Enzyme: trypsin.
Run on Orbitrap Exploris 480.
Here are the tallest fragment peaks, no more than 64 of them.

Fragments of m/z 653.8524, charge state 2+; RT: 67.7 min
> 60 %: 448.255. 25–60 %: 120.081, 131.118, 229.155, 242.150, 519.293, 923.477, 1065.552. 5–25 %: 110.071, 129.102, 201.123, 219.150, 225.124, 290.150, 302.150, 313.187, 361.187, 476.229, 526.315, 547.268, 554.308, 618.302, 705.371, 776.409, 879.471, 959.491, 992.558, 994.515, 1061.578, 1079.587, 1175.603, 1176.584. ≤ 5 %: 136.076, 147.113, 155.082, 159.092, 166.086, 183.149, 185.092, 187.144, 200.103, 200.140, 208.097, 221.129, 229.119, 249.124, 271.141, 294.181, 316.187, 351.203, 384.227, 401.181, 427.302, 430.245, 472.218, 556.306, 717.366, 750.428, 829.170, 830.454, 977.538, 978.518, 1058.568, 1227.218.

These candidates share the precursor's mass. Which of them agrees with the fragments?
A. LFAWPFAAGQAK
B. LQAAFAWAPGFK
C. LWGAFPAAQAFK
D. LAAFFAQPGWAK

B
b and y ions matched in the spectrum: 1 for A, 13 for B, 3 for C and 1 for D.

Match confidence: 99%
Fragment annotation:
* 120.081 = imm F
* 129.102 = y1-18
* 147.113 = y1
* 155.082 = internal-PG
* 159.092 = imm W
* 200.103 = internal-QA
* 225.124 = b2-17
* 242.150 = b2
* 271.141 = internal-QAA
* 290.150 = internal-AAF
* 294.181 = y2
* 302.150 = internal-PGF
* 313.187 = b3
* 351.203 = y3
* 361.187 = internal-AAFA
* 384.227 = b4
* 430.245 = y4-18
* 448.255 = y4
* 476.229 = internal-AFAW
* 519.293 = y5
* 705.371 = y6
* 776.409 = y7
* 923.477 = y8
* 994.515 = y9
* 1065.552 = y10
* 1176.584 = y11-17
Likely also present: TFVELVWEQR/2 at m/z 653.85, with b2 249.124, y4 618.302, y5 717.366, y6 830.454, y7 959.491, y8 1058.568